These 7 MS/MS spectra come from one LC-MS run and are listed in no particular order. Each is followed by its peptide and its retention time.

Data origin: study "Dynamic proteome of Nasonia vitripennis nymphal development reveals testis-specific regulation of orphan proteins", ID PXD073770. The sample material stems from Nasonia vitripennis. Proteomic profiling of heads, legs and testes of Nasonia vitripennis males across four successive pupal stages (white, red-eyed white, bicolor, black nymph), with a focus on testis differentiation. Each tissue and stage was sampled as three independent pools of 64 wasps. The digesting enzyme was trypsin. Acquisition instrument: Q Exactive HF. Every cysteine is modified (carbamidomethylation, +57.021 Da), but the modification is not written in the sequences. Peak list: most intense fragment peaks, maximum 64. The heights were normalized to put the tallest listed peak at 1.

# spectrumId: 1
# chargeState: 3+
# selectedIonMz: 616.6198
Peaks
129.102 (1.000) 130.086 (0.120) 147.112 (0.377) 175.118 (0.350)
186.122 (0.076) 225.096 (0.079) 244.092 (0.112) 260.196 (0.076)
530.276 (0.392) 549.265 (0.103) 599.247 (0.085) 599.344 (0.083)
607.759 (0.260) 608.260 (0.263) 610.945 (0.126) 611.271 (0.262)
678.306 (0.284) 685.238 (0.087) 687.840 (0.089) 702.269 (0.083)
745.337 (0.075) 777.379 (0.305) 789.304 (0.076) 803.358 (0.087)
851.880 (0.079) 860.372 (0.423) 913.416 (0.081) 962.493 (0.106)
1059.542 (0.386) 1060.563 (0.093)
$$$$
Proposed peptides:
1. KDDDNNSPGKVEECLK	firm
Peak annotations: 147.11 -> y1; 260.20 -> y2; 549.27 -> y4; 678.31 -> y5; 777.38 -> y6; 962.49 -> y8; 1059.54 -> y9; 530.28 -> y9^2; 687.84 -> y12^2; 745.34 -> y13^2; 860.37 -> y15^2; 702.27 -> b6; 789.30 -> b7; 129.10 -> y1-H2O; 130.09 -> y1-NH3; 685.24 -> b6-NH3; 610.95 -> parent-NH3^3; 186.12 -> internal-GK
Recorded at 21.9 min

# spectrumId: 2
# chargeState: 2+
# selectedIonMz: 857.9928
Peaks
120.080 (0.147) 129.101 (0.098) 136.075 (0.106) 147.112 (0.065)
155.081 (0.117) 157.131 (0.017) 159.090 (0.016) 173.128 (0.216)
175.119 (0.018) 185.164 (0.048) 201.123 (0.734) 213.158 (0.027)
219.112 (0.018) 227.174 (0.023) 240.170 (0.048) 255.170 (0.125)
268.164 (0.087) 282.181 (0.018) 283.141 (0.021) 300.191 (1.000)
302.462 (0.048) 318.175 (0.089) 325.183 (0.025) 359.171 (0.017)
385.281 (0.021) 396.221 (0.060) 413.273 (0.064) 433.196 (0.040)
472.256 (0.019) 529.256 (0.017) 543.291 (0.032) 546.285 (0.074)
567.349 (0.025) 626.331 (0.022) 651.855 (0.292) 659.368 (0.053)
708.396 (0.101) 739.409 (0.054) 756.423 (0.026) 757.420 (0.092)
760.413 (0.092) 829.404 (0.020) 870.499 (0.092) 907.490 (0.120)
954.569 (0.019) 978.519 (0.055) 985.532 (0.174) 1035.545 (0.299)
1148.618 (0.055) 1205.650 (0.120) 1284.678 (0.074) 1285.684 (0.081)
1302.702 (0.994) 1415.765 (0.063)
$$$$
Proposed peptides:
1. SLVLPGIGAFTIIDGNK	firm
Peak annotations: 147.11 -> y1; 318.18 -> y3; 433.20 -> y4; 546.29 -> y5; 659.37 -> y6; 760.41 -> y7; 907.49 -> y8; 978.52 -> y9; 1035.55 -> y10; 1148.62 -> y11; 1205.65 -> y12; 1302.70 -> y13; 651.86 -> y13^2; 1415.77 -> y14; 708.40 -> y14^2; 201.12 -> b2; 300.19 -> b3; 413.27 -> b4; 567.35 -> b6; 129.10 -> y1-H2O; 529.26 -> y5-NH3; 1284.68 -> y13-H2O; 1285.68 -> y13-NH3; 282.18 -> b3-H2O; 173.13 -> a2; 385.28 -> a4; 155.08 -> internal-PG; 185.16 -> internal-LV-CO; 213.16 -> internal-LV; 219.11 -> internal-AF; 227.17 -> internal-II; 268.16 -> internal-LPG; 325.18 -> internal-PGIG; 396.22 -> internal-PGIGA; 543.29 -> internal-PGIGAF; 120.08 -> Imm-F
Recorded at 86.7 min

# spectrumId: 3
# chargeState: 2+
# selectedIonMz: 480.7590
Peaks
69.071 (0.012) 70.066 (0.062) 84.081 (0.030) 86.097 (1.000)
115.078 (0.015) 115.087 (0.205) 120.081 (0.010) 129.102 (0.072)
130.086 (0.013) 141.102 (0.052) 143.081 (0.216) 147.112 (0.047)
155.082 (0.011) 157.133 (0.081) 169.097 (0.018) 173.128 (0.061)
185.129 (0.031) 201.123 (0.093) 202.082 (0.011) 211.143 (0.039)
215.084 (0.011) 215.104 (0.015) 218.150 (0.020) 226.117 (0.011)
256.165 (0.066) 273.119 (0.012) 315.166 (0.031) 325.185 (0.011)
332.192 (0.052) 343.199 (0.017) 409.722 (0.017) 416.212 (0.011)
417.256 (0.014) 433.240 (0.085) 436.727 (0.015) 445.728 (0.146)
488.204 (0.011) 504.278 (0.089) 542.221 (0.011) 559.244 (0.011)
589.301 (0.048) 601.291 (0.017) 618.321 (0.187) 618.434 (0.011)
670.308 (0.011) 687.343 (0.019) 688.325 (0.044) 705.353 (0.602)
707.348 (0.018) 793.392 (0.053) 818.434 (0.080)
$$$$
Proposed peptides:
1. AAISNATNAK	firm
Peak annotations: 147.11 -> y1; 218.15 -> y2; 332.19 -> y3; 433.24 -> y4; 504.28 -> y5; 618.32 -> y6; 705.35 -> y7; 818.43 -> y8; 409.72 -> y8^2; 143.08 -> b2; 256.17 -> b3; 343.20 -> b4; 129.10 -> y1-H2O; 130.09 -> y1-NH3; 201.12 -> y2-NH3; 315.17 -> y3-NH3; 416.21 -> y4-NH3; 601.29 -> y6-NH3; 687.34 -> y7-H2O; 688.33 -> y7-NH3; 436.73 -> y9-NH3^2; 325.19 -> b4-H2O; 115.09 -> a2; 157.13 -> internal-AI-CO; 185.13 -> internal-AI; 202.08 -> internal-SN; 273.12 -> internal-SNA; 84.08 -> Imm-K-NH3; 86.10 -> Imm-L/I
Another precursor seems to contribute: APGFGDNRK (2+), giving 169.10 -> b2; 226.12 -> b3; 417.26 -> y3; 589.30 -> y5; 793.39 -> y7
Recorded at 11.7 min

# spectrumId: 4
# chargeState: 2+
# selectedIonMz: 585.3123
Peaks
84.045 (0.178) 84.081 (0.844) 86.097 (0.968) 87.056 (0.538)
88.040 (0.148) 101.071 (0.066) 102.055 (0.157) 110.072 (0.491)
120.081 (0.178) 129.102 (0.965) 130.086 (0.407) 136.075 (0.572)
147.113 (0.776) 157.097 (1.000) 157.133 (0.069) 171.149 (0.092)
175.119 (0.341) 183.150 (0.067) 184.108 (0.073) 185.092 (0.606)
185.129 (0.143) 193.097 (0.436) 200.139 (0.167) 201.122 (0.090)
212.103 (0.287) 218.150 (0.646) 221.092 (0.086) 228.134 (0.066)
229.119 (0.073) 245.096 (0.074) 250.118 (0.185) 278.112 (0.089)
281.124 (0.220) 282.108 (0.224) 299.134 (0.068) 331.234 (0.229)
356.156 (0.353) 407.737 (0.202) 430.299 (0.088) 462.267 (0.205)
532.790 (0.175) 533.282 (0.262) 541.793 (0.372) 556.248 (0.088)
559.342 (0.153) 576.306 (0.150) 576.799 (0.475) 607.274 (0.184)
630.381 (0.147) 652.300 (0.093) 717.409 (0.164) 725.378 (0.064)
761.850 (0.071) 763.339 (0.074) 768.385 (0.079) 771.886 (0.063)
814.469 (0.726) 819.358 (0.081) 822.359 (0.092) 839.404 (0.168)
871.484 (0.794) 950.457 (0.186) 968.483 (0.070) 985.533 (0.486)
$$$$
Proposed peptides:
1. SPNGPSAEVLAK	firm
Peak annotations: 147.11 -> y1; 218.15 -> y2; 331.23 -> y3; 430.30 -> y4; 559.34 -> y5; 630.38 -> y6; 717.41 -> y7; 814.47 -> y8; 407.74 -> y8^2; 871.48 -> y9; 985.53 -> y10; 541.79 -> y11^2; 185.09 -> b2; 299.13 -> b3; 356.16 -> b4; 129.10 -> y1-H2O; 130.09 -> y1-NH3; 200.14 -> y2-H2O; 201.12 -> y2-NH3; 532.79 -> y11-H2O^2; 533.28 -> y11-NH3^2; 281.12 -> b3-H2O; 282.11 -> b3-NH3; 822.36 -> b9-NH3; 157.10 -> a2; 576.31 -> parent-H2O^2; 576.80 -> parent-NH3^2; 157.13 -> internal-LA-CO; 184.11 -> internal-PN-CO; 185.13 -> internal-LA; 212.10 -> internal-PN; 229.12 -> internal-EV; 84.05 -> Imm-E-H2O; 84.08 -> Imm-K-NH3; 86.10 -> Imm-L/I; 87.06 -> Imm-N; 102.06 -> Imm-E
Recorded at 30.6 min

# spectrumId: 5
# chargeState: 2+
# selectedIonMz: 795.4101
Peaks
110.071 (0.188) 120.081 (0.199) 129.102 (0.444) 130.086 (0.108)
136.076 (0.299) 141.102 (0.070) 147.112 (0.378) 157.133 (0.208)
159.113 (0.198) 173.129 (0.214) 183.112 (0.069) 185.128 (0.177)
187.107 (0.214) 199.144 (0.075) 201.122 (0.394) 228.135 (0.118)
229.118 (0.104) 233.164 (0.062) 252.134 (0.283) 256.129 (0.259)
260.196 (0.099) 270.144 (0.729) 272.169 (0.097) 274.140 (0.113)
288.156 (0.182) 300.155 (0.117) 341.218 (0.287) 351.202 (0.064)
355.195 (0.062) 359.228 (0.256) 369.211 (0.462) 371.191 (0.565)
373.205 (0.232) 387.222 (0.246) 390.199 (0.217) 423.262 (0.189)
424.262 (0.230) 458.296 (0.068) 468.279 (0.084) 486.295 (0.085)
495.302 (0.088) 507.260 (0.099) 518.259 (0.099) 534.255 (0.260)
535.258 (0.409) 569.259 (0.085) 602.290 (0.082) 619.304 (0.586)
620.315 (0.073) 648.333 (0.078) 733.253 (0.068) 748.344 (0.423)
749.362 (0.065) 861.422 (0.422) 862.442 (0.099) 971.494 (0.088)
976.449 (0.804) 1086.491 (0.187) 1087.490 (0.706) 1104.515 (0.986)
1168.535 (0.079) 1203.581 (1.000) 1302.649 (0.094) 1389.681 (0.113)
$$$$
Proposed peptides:
1. LSSVVQDLETQNEK	good
Peak annotations: 147.11 -> y1; 390.20 -> y3; 518.26 -> y4; 619.30 -> y5; 748.34 -> y6; 861.42 -> y7; 976.45 -> y8; 1104.52 -> y9; 1203.58 -> y10; 602.29 -> y10^2; 1302.65 -> y11; 1389.68 -> y12; 201.12 -> b2; 288.16 -> b3; 387.22 -> b4; 486.30 -> b5; 971.49 -> b9; 129.10 -> y1-H2O; 130.09 -> y1-NH3; 1086.49 -> y9-H2O; 1087.49 -> y9-NH3; 183.11 -> b2-H2O; 270.14 -> b3-H2O; 369.21 -> b4-H2O; 468.28 -> b5-H2O; 173.13 -> a2; 359.23 -> a4; 458.30 -> a5; 159.11 -> internal-SV-CO; 187.11 -> internal-SV; 199.14 -> internal-VV; 228.14 -> internal-VQ; 229.12 -> internal-DL; 256.13 -> internal-SSV-H2O; 274.14 -> internal-SSV; 373.21 -> internal-SSVV
Recorded at 51.9 min

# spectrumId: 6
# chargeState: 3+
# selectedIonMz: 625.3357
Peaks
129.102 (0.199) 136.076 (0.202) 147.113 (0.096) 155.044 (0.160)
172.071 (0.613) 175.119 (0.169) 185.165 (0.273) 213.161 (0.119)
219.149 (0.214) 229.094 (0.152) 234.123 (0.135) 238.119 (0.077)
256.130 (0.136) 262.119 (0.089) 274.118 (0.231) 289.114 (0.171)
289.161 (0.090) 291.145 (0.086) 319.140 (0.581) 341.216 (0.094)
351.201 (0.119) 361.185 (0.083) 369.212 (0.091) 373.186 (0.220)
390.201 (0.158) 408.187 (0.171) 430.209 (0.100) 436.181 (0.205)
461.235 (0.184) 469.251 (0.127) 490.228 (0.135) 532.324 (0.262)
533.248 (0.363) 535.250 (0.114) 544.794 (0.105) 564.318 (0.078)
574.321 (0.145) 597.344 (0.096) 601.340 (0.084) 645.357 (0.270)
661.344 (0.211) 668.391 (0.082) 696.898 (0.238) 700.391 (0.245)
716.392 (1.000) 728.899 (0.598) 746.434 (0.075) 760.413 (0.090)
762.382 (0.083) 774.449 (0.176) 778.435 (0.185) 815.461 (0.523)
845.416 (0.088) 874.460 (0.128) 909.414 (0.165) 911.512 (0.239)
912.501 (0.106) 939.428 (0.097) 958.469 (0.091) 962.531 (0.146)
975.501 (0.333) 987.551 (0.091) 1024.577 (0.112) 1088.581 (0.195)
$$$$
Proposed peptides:
1. GNFVGPTIITNVKPNM(ox)R	firm
Peak annotations: 175.12 -> y1; 533.25 -> y4; 661.34 -> y5; 760.41 -> y6; 874.46 -> y7; 975.50 -> y8; 1088.58 -> y9; 544.79 -> y9^2; 601.34 -> y10^2; 700.39 -> y12^2; 728.90 -> y13^2; 778.44 -> y14^2; 172.07 -> b2; 319.14 -> b3; 469.25 -> y4-CH4SO; 597.34 -> y5-CH4SO; 958.47 -> y8-NH3; 668.39 -> y12-CH4SO^2; 696.90 -> y13-CH4SO^2; 746.43 -> y14-CH4SO^2; 155.04 -> b2-NH3; 291.15 -> a3; 238.12 -> internal-GPT-H2O; 256.13 -> internal-GPT; 361.19 -> internal-NFV; 369.21 -> internal-GPTI
Recorded at 52.8 min

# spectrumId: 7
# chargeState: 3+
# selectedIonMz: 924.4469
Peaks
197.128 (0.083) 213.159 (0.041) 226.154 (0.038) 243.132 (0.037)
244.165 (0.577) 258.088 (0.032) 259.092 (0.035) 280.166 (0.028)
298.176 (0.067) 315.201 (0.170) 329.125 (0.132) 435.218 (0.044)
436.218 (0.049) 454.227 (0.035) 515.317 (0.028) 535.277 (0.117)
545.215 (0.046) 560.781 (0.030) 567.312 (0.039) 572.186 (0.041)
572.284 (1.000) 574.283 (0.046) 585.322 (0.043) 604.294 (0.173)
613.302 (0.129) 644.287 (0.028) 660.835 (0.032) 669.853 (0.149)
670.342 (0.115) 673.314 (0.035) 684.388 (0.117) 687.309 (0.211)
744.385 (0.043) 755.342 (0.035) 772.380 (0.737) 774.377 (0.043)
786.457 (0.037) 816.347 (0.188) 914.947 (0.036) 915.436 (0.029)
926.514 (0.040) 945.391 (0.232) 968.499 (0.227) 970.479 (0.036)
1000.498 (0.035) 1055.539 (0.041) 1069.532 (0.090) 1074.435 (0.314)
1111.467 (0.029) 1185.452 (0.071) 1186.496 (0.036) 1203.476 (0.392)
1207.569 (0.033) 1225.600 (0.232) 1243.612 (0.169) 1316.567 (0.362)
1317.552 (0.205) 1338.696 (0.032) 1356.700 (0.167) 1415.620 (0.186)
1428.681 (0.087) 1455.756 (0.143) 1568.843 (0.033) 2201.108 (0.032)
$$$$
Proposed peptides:
1. KVSNDEVPVTSSIVLEEEEDPCAPK	firm
Peak annotations: 244.17 -> y2; 572.28 -> y5; 687.31 -> y6; 816.35 -> y7; 945.39 -> y8; 1074.44 -> y9; 1203.48 -> y10; 1316.57 -> y11; 1415.62 -> y12; 315.20 -> b3; 673.31 -> b6; 772.38 -> b7; 435.22 -> b8^2; 968.50 -> b9; 535.28 -> b10^2; 1243.61 -> b12; 1356.70 -> b13; 1455.76 -> b14; 1568.84 -> b15; 226.15 -> y2-H2O; 1185.45 -> y10-H2O; 298.18 -> b3-NH3; 1225.60 -> b12-H2O; 613.30 -> b12-H2O^2; 1338.70 -> b13-H2O; 669.85 -> b13-H2O^2; 670.34 -> b13-NH3^2; 744.39 -> a7; 197.13 -> internal-VP; 213.16 -> internal-IV; 243.13 -> internal-LE; 258.09 -> internal-PC; 259.09 -> internal-EE; 329.13 -> internal-PCA; 585.32 -> internal-PVTSSI
Recorded at 61.1 min